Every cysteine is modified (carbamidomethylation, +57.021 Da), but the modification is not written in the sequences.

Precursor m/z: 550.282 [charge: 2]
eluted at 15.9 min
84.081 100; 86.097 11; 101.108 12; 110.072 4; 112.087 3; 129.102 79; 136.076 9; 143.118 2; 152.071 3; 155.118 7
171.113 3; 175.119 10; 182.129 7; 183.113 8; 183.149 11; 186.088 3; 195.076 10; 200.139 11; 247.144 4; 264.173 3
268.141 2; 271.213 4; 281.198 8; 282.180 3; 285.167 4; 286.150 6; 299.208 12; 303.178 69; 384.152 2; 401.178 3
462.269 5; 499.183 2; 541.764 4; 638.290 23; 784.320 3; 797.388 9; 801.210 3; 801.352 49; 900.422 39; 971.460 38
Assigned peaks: 84.081 imm. K-NH3, 101.108 a1, 112.087 imm. R-NH3, 136.076 imm. Y, 143.118 int(AV-CO), 171.113 int(AV), 175.119 y1, 182.129 b2-H2O, 183.113 b2-NH3, 200.139 b2, 271.213 a3, 281.198 b3-H2O, 282.180 b3-NH3, 285.167 y2-H2O, 286.150 y2-NH3, 299.208 b3, 303.178 y2, 401.178 y6(2+), 462.269 b4, 499.183 int(YGYD), 541.764 prec-NH3(2+), 638.290 y5, 784.320 y6-NH3, 797.388 b7, 801.352 y6, 900.422 y7, 971.460 y8
Call: KAVYGYDQR (99%)
Formula: C49H74N14O15; Calculated monoisotopic mass: 1098.5458 Da; Explained intensity: 76%; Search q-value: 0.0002; Species: Anaerostipes caccae; Neutral mass: 1098.549 Da; Order not fixed by the main ion series: G5-D7

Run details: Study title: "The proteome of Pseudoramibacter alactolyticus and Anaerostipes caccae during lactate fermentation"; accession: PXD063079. The study's record names Anaerostipes caccae and Pseudoramibacter alactolyticus. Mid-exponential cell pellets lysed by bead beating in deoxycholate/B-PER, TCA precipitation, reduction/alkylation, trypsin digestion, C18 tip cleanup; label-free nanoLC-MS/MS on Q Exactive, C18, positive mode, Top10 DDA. Sample conditions: material: cells; time: mid-exponential phase. Protease used: trypsin. Instrument and fragmentation method: Q Exactive, HCD.